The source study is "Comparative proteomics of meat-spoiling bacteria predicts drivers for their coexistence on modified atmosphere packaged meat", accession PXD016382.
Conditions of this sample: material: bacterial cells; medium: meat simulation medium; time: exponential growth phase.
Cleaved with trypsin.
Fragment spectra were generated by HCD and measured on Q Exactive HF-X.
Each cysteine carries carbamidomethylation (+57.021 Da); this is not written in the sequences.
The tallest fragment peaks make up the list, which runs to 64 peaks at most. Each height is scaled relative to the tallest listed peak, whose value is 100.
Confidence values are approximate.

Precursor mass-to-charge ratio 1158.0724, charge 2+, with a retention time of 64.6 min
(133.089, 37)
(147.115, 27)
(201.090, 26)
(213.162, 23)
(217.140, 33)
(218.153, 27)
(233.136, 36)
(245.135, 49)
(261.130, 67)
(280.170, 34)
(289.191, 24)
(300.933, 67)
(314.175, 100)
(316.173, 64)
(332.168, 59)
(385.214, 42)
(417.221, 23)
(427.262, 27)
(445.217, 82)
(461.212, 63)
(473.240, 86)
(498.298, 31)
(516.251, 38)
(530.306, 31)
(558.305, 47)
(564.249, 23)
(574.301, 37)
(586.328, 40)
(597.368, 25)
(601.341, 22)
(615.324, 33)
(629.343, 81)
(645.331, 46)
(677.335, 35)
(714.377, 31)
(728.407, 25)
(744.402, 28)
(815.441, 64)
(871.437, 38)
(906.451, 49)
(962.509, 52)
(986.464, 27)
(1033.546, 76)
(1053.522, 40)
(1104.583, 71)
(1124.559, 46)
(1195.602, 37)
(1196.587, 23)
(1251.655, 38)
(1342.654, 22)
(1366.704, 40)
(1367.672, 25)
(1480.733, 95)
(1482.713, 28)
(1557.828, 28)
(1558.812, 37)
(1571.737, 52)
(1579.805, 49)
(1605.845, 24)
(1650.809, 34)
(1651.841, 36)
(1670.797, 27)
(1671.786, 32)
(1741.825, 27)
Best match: M[Oxidation]LAELAVNDFAAFTQLCDAAK
Confidence: 99%
Mods: oxidation on M1
Precursor mass error: +14.2 ppm
Intensity explained: 38%
Bond coverage: 16 of 20
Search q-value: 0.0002
Protein match: Large ribosomal subunit protein bL20 (rplT, A0A1D2LY64)
Location: 94-114
Organism: Brochothrix thermosphacta
Precursor neutral mass: 2314.130 Da
Marked peaks:
* 147.115 = y1
* 218.153 = y2
* 289.191 = y3
* 564.249 = y5
* 677.335 = y6
* 906.451 = y8
* 1053.522 = y9
* 1124.559 = y10
* 1195.602 = y11
* 1342.654 = y12
* 1571.737 = y14
* 1670.797 = y15
* 1741.825 = y16
* 871.437 = y16++
* 261.130 = b2
* 332.168 = b3
* 461.212 = b4
* 574.301 = b5
* 645.331 = b6
* 744.402 = b7
* 233.136 = a2
* 314.175 = int LAE
* 385.214 = int AELA
* 427.262 = int LAEL
* 1671.786 = y15 M+1